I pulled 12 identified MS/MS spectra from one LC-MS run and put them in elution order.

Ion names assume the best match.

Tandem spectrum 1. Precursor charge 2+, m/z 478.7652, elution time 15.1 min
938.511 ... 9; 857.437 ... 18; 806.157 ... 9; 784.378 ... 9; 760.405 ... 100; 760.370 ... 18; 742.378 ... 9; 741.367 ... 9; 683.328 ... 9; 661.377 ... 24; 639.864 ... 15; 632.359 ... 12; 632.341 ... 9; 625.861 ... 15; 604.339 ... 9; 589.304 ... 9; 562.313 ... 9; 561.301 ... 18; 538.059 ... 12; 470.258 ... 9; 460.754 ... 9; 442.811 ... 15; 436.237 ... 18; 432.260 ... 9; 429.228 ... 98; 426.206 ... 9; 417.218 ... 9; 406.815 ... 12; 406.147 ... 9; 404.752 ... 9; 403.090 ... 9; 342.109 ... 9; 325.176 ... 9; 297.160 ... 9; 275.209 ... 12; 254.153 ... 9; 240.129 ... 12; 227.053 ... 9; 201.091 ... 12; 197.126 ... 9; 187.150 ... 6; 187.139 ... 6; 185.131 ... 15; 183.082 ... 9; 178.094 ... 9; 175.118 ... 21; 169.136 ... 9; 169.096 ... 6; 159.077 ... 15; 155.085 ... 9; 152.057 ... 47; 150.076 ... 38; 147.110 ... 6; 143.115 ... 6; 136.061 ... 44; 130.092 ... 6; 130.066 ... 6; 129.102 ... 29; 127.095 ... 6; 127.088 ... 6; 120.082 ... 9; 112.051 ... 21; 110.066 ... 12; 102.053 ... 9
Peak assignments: 175.118 is y1 | 432.260 is y4 | 561.301 is y5 | 632.341 is y6 | 760.405 is y8 | 857.437 is y9 | 429.228 is y9 2+ | 197.126 is b2 | 254.153 is b3 | 683.328 is b8 | 742.378 is y8-H2O | 169.136 is a2
Candidate sequences:
- VPGAAEASVR: 99%
Backbone bonds with an ion: 8 of 9; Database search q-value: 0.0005

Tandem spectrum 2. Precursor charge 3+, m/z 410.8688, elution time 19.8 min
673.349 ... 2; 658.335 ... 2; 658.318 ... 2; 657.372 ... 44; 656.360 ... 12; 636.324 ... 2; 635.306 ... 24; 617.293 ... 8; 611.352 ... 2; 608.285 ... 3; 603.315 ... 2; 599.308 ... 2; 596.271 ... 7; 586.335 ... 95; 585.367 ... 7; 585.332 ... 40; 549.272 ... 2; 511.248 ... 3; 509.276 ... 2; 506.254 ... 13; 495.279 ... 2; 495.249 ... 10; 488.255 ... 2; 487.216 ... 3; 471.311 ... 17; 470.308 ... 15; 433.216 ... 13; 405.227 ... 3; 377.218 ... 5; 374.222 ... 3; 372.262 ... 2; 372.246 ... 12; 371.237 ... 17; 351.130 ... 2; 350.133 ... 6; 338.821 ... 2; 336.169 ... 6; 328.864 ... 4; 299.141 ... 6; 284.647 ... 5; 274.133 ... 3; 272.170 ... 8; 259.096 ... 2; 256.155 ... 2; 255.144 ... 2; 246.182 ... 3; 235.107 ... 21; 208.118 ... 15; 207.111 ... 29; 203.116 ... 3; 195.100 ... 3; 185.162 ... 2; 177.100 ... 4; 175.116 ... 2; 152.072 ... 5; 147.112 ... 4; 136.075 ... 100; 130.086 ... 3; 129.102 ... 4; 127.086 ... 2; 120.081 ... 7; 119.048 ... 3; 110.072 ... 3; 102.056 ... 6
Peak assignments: 147.112 is y1 | 246.182 is y2 | 377.218 is y3 | 506.254 is y4 | 635.306 is y5 | 336.169 is b3 | 433.216 is b4 | 129.102 is y1-H2O | 130.086 is y1-NH3 | 488.255 is y4-H2O | 617.293 is y5-H2O | 487.216 is internal-PPYE | 102.056 is imm. E | 110.072 is imm. H | 136.075 is imm. Y
Candidate sequences:
- THPPYEEMVK: 99%
Backbone bonds with an ion: 7 of 9; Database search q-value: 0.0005

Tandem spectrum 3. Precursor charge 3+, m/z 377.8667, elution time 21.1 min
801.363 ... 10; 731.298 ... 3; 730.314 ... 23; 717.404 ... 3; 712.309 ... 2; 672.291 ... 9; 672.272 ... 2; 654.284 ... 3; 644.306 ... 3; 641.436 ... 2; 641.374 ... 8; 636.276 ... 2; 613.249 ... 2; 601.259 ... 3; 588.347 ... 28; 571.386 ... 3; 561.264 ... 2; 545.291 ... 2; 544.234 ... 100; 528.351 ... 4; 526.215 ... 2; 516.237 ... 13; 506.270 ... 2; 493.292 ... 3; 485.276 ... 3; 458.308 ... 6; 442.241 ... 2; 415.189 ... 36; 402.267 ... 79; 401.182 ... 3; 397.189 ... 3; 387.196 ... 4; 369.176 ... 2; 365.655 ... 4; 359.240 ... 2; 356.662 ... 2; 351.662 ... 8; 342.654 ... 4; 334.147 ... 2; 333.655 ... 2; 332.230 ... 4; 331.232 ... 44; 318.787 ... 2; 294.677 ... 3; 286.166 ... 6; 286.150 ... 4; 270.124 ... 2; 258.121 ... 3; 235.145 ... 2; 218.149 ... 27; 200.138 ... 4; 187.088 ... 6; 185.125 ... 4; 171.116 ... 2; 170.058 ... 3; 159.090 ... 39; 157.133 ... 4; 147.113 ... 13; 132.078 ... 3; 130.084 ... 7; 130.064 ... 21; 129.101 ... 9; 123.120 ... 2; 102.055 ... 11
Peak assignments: 147.113 is y1 | 218.149 is y2 | 331.232 is y3 | 402.267 is y4 | 588.347 is y5 | 294.677 is y5 2+ | 717.404 is y6 | 286.150 is b2 | 415.189 is b3 | 544.234 is b4 | 730.314 is b5 | 365.655 is b5 2+ | 801.363 is b6 | 401.182 is b6 2+ | 129.101 is y1-H2O | 130.084 is y1-NH3 | 200.138 is y2-H2O | 286.166 is y5-NH3 2+ | 397.189 is b3-H2O | 526.215 is b4-H2O | 712.309 is b5-H2O | 356.662 is b5-H2O 2+ | 387.196 is a3 | 516.237 is a4 | 258.121 is internal-WA | 442.241 is internal-WALA | 102.055 is imm. E | 159.090 is imm. W
Candidate sequences:
- REEEWALAK: 99%
Backbone bonds with an ion: 7 of 8; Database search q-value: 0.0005

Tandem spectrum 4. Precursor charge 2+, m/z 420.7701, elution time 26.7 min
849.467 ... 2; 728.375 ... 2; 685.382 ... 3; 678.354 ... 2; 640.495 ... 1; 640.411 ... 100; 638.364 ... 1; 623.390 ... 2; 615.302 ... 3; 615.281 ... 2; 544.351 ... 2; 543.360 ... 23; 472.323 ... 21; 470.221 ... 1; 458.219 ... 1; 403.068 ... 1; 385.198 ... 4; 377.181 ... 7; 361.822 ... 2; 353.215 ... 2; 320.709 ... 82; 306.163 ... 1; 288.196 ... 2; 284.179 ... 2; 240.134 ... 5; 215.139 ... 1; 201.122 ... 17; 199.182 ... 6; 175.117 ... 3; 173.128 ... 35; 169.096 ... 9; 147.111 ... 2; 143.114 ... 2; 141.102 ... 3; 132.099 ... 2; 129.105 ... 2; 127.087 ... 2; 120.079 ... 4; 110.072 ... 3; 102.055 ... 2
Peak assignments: 175.117 is y1 | 472.323 is y4 | 543.360 is y5 | 640.411 is y6 | 320.709 is y6 2+ | 201.122 is b2 | 623.390 is y6-NH3 | 173.128 is a2 | 141.102 is internal-PA-CO | 169.096 is internal-PA | 240.134 is internal-PAA | 353.215 is internal-PAAL
Candidate sequences:
- TVPAALLR: 98%
Backbone bonds with an ion: 4 of 7; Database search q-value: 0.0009

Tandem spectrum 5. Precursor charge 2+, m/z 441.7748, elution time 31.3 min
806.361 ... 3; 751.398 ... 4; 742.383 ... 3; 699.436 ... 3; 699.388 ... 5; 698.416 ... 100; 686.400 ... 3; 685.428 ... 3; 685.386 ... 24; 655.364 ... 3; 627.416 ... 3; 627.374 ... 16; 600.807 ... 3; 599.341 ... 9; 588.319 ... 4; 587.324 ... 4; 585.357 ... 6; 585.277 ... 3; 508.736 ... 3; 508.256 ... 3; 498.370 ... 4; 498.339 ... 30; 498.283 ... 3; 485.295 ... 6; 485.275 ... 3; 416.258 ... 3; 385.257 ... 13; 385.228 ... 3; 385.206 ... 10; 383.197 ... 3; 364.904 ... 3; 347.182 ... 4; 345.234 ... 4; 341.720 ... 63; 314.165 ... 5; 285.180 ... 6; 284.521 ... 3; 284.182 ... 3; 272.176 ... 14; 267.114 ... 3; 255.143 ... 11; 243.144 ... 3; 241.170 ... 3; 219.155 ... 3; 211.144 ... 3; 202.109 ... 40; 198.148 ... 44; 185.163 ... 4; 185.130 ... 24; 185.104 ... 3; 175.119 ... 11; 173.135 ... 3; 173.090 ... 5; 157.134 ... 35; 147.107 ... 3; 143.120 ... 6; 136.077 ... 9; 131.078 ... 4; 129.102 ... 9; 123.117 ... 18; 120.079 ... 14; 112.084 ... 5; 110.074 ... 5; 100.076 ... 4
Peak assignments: 175.119 is y1 | 272.176 is y2 | 385.257 is y3 | 498.339 is y4 | 627.374 is y5 | 698.416 is y6 | 185.130 is b2 | 385.206 is b4 | 498.283 is b5 | 255.143 is y2-NH3 | 157.134 is a2 | 211.144 is internal-IP
Candidate sequences:
- AIAEIIPR: 99%
Backbone bonds with an ion: 6 of 7; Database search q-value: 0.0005

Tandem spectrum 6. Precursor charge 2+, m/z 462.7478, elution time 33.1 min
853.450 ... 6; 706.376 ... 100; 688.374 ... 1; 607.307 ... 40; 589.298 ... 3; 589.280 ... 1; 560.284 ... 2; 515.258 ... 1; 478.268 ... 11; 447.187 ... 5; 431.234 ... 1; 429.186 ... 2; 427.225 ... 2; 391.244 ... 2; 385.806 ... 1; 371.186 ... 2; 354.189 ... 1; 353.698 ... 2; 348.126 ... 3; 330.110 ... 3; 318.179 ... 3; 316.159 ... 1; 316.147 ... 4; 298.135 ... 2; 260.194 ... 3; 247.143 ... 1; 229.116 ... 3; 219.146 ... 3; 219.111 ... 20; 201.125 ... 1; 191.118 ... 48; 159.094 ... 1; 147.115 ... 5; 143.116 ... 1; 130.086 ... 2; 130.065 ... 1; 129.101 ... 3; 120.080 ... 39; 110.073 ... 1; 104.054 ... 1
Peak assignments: 147.115 is y1 | 260.194 is y2 | 391.244 is y3 | 478.268 is y4 | 607.307 is y5 | 706.376 is y6 | 353.698 is y6 2+ | 853.450 is y7 | 427.225 is y7 2+ | 219.111 is b2 | 318.179 is b3 | 129.101 is y1-H2O | 130.086 is y1-NH3 | 589.298 is y5-H2O | 688.374 is y6-H2O | 191.118 is a2 | 219.146 is internal-FV-CO | 229.116 is internal-VE | 247.143 is internal-FV | 316.147 is internal-VES | 447.187 is internal-VESM | 104.054 is imm. M | 120.080 is imm. F
Candidate sequences:
- AFVESMIK: 99%
Backbone bonds with an ion: 7 of 7; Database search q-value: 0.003

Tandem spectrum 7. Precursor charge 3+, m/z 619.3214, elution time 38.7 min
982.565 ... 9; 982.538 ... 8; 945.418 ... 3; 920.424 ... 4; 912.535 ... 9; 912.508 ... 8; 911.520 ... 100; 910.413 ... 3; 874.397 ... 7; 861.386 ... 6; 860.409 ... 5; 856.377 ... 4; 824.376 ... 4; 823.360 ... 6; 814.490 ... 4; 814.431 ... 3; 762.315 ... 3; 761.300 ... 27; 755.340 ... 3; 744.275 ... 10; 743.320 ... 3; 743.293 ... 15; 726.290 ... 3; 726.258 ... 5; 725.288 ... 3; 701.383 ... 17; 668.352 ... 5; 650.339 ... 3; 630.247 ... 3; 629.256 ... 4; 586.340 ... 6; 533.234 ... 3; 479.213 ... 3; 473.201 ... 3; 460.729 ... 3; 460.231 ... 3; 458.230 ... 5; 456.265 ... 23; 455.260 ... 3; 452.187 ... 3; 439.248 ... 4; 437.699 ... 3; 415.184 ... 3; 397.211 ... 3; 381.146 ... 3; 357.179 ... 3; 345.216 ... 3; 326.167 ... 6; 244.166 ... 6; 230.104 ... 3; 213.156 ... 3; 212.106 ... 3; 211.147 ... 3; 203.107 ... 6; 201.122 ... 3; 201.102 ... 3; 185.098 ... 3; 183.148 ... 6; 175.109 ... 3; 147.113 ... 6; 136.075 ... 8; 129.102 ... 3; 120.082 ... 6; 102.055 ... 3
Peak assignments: 147.113 is y1 | 244.166 is y2 | 345.216 is y3 | 701.383 is y6 | 911.520 is y8 | 456.265 is y8 2+ | 982.565 is y9 | 761.300 is b8 | 874.397 is b9 | 945.418 is b10 | 129.102 is y1-H2O | 455.260 is y4-H2O | 629.256 is b7-H2O | 630.247 is b7-NH3 | 743.293 is b8-H2O | 744.275 is b8-NH3 | 856.377 is b9-H2O | 175.109 is a2 | 357.179 is internal-DLQ | 397.211 is internal-APLD
Candidate sequences:
- TTGTGDNNLAPLDLQTPK: 90%
Backbone bonds with an ion: 7 of 17; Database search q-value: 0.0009

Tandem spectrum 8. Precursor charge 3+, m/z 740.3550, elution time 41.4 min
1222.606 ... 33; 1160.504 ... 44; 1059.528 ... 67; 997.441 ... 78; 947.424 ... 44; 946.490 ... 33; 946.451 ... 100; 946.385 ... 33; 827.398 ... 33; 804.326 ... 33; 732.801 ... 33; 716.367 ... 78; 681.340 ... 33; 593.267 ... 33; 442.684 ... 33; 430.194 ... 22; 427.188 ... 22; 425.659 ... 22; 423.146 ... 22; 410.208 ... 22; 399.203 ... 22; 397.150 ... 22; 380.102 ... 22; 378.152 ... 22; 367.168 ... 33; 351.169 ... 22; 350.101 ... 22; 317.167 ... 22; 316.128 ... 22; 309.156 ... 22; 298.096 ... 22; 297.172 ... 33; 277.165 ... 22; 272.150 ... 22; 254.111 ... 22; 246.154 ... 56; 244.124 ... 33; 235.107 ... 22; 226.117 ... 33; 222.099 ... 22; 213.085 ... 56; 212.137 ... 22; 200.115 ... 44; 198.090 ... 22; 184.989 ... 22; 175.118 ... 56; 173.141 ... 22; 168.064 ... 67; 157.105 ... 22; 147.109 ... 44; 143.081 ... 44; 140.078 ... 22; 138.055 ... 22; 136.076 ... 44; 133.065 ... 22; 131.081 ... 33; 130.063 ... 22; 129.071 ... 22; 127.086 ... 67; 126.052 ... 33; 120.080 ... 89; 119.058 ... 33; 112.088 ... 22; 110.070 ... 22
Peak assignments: 175.118 is y1 | 246.154 is y2 | 716.367 is y7 | 946.451 is y9 | 1059.528 is y10 | 1222.606 is y11 | 378.152 is b6 2+ | 442.684 is b7 2+ | 997.441 is b8 | 1160.504 is b9 | 827.398 is y8-H2O | 110.070 is imm. H | 112.088 is imm. R-NH3 | 136.076 is imm. Y
Candidate sequences:
- EHYNNPEIYITENGLADAR: 90%
Backbone bonds with an ion: 8 of 18; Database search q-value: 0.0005

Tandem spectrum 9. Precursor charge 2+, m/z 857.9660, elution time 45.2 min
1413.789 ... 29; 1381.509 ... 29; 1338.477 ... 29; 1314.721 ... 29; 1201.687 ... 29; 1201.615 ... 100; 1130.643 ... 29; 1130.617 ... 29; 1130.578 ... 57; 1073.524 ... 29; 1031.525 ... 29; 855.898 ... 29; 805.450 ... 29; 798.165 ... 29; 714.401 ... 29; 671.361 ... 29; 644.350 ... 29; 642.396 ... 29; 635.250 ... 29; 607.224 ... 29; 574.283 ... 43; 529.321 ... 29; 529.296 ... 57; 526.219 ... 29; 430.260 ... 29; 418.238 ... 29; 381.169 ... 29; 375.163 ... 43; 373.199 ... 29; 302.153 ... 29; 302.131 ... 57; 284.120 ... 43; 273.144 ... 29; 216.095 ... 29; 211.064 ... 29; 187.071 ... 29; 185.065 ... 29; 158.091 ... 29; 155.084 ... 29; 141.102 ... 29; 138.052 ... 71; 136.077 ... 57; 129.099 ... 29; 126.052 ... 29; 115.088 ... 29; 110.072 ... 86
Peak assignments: 529.296 is y5 | 642.396 is y6 | 805.450 is y7 | 1130.578 is y11 | 1201.615 is y12 | 1314.721 is y13 | 1413.789 is y14 | 302.131 is b3 | 1073.524 is b11 | 158.091 is y1-NH3 | 284.120 is b3-H2O | 375.163 is internal-PNY | 136.077 is imm. Y
Candidate sequences:
- DSVVLAGGPNYIVPTGR: 90%
Backbone bonds with an ion: 7 of 16; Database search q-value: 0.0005

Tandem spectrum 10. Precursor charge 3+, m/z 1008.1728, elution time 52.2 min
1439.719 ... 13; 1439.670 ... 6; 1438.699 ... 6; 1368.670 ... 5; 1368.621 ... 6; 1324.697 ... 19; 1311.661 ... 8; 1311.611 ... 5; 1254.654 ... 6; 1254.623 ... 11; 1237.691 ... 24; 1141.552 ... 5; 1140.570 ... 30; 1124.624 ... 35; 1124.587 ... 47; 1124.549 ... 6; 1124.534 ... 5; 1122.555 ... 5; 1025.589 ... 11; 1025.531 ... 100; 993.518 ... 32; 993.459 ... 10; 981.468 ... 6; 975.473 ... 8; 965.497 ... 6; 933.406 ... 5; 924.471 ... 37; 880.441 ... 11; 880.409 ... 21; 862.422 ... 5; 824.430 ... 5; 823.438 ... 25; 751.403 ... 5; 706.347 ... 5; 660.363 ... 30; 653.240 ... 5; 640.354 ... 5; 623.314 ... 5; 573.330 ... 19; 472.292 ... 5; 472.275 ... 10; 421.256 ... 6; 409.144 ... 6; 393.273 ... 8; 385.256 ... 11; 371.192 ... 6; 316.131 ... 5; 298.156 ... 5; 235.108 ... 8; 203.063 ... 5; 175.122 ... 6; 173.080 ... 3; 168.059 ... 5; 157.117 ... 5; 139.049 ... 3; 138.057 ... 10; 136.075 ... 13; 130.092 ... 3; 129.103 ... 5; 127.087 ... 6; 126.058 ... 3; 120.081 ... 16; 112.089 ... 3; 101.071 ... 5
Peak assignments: 175.122 is y1 | 385.256 is y3 | 472.292 is y4 | 573.330 is y5 | 660.363 is y6 | 823.438 is y7 | 924.471 is y8 | 1025.531 is y9 | 1124.587 is y10 | 1237.691 is y11 | 1324.697 is y12 | 1439.719 is y13 | 421.256 is b4 | 623.314 is b6 | 880.409 is b8 | 993.518 is b9 | 1140.570 is b10 | 1254.623 is b11 | 1311.611 is b12 | 1368.670 is b13 | 862.422 is b8-H2O | 975.473 is b9-H2O | 1122.555 is b10-H2O | 371.192 is internal-QEL | 101.071 is imm. Q | 120.081 is imm. F | 136.075 is imm. Y
Candidate sequences:
- GLLHSDQELFNGGSQDSLVTTYSTSPLR: 99%
Backbone bonds with an ion: 20 of 27; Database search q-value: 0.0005

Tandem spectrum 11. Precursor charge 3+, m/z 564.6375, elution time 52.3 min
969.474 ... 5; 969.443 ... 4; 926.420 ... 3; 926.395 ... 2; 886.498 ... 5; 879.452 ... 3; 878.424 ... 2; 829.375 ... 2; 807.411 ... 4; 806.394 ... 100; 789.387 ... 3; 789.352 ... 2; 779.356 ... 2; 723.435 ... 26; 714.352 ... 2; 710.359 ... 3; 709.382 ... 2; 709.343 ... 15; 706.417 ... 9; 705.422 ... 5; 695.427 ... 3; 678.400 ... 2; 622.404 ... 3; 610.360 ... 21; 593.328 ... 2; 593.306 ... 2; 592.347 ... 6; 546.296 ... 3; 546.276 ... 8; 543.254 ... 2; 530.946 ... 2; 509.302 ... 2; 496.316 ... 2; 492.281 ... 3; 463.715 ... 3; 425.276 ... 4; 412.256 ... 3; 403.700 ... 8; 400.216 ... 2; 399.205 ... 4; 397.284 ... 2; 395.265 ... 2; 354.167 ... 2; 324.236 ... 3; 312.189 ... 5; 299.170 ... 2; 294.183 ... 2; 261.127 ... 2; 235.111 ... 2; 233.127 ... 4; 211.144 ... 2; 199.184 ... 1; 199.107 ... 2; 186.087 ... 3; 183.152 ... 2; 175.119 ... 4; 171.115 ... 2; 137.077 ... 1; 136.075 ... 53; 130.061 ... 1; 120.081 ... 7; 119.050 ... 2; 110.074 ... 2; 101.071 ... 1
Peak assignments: 175.119 is y1 | 399.205 is y3 | 546.276 is y4 | 709.343 is y5 | 806.394 is y6 | 403.700 is y6 2+ | 969.443 is y7 | 199.107 is b2 | 312.189 is b3 | 425.276 is b4 | 496.316 is b5 | 610.360 is b6 | 723.435 is b7 | 886.498 is b8 | 294.183 is b3-H2O | 592.347 is b6-H2O | 593.328 is b6-NH3 | 705.422 is b7-H2O | 706.417 is b7-NH3 | 171.115 is a2 | 186.087 is internal-AN | 211.144 is internal-PL | 299.170 is internal-LAN | 395.265 is internal-PLLA | 412.256 is internal-LLAN | 110.074 is imm. H | 120.081 is imm. F | 136.075 is imm. Y | 137.077 is imm. Y isotope
Candidate sequences:
- TPLLANIYPYFSHR: 98%
Backbone bonds with an ion: 11 of 13; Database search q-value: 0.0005

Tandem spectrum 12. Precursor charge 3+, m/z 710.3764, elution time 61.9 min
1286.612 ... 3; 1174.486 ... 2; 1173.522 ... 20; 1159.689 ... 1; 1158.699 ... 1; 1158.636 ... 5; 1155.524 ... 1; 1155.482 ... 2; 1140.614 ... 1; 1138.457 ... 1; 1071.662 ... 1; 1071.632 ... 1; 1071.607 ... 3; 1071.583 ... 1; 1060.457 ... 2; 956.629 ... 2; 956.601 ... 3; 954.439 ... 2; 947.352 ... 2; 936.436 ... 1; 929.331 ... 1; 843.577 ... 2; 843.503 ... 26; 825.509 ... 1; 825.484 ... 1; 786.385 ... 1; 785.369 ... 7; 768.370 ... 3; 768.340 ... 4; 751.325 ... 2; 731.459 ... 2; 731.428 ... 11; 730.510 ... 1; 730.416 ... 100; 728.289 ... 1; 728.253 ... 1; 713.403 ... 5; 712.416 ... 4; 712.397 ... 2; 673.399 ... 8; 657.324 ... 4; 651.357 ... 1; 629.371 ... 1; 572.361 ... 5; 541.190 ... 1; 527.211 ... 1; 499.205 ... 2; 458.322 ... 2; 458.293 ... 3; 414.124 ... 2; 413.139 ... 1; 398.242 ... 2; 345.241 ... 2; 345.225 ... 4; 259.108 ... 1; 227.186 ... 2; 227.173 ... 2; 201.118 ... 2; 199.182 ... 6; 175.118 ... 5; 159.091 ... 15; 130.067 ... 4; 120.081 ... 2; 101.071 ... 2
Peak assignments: 175.118 is y1 | 345.225 is y3 | 572.361 is y5 | 673.399 is y6 | 730.416 is y7 | 843.503 is y8 | 956.601 is y9 | 1071.607 is y10 | 1158.636 is y11 | 227.173 is b2 | 398.242 is b4 | 657.324 is b7 | 785.369 is b8 | 1173.522 is b11 | 1286.612 is b12 | 712.416 is y7-H2O | 713.403 is y7-NH3 | 825.484 is y8-H2O | 768.340 is b8-NH3 | 954.439 is b9-NH3 | 1155.524 is b11-H2O | 199.182 is a2 | 101.071 is imm. Q | 159.091 is imm. W
Candidate sequences:
- IIGNSGDQWSDLLGTNIGLR: 99%
Backbone bonds with an ion: 13 of 19; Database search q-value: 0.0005

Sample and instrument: The sample analysed here came from Cannabis sativa. Conditions of this sample: material: hypocotyl; treatment: cadmium + silicon. Cleavage enzyme: trypsin. Instrument = TripleTOF 6600; fragmentation = CID.